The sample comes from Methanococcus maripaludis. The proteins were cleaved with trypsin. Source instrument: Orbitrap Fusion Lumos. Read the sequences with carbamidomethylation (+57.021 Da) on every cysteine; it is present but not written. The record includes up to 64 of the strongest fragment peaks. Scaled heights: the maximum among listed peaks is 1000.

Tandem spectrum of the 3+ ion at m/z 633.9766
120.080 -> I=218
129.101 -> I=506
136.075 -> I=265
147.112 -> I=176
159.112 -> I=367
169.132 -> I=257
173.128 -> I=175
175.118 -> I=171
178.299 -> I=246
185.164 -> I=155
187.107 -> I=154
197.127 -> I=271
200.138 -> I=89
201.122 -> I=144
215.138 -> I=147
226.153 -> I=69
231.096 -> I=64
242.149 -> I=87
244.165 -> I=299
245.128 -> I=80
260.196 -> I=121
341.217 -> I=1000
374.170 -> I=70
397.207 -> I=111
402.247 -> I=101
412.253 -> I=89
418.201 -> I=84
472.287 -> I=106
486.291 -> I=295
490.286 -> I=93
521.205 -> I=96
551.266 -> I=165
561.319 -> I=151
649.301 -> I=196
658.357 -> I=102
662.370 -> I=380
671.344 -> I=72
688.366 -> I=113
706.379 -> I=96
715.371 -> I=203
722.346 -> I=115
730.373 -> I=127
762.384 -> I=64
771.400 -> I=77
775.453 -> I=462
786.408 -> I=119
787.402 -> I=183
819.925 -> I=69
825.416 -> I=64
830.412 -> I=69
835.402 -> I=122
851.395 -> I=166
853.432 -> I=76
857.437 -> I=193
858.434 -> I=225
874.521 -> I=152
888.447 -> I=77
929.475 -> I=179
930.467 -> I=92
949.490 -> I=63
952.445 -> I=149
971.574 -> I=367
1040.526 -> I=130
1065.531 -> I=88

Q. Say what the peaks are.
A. imm(F) 120.08 | y1-H2O 129.10 | imm(Y) 136.08 | y1 147.11 | a2 159.11 | b2 187.11 | y2-H2O 226.15 | y2 244.17 | y3 341.22 | int(PFE) 374.17 | b4 412.25 | b7++ 418.20 | int(VKPF) 472.29 | int(PFEM(+15.99)) 521.21 | y6-CH4SO 658.36 | b6-NH3 671.34 | b6 688.37 | y6 722.35 | b7-CH4SO 771.40 | b7 835.40 | y7 851.40 | y8-CH4SO 888.45 | b8-H2O 930.47 | y8 952.45 | y9 1065.53

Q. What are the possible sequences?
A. SVKPFEM(+15.99)LTEM(+15.99)YAPPK [0.99]

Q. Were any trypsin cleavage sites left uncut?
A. None.